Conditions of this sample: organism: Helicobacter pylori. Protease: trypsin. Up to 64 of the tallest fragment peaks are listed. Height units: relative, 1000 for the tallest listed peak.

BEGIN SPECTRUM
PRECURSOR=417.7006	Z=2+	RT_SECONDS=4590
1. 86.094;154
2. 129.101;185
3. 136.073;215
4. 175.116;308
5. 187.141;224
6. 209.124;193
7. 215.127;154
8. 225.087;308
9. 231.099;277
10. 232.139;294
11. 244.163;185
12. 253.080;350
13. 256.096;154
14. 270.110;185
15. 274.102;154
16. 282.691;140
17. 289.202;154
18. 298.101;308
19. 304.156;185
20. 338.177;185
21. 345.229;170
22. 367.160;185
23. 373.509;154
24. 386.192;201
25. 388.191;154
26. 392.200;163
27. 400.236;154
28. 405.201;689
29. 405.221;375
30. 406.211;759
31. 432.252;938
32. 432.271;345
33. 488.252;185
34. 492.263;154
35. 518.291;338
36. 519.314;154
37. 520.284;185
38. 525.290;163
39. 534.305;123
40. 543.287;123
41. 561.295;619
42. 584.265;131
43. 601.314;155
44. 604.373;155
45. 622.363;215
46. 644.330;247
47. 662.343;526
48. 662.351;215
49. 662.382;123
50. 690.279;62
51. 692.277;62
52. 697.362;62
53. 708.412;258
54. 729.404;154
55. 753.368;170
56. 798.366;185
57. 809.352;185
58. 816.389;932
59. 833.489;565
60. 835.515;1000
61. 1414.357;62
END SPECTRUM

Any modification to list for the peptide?
No, nothing to report.

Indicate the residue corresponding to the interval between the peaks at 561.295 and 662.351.
The step is 101.056; threonine (T) has residue mass 101.048 and matches it.

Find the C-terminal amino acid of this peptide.
R = arginine.

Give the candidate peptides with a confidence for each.
GDTESIGR
ID confidence: very strong

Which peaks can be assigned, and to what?
175.116: y1, 232.139: y2, 345.229: y3, 432.252: y4, 561.295: y5, 662.351: y6, 274.102: b3, 543.287: y5-H2O, 644.330: y6-H2O, 256.096: b3-H2O, 86.094: imm(L/I)

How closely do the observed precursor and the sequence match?
The deviation from the calculated m/z of 417.7012 is -1.5 ppm.

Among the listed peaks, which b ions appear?
b3.

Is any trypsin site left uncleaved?
No, none.

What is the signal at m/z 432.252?
The ion y4 gives the peak at m/z 432.252; it corresponds to the last 4 residues (SIGR), charge 1+.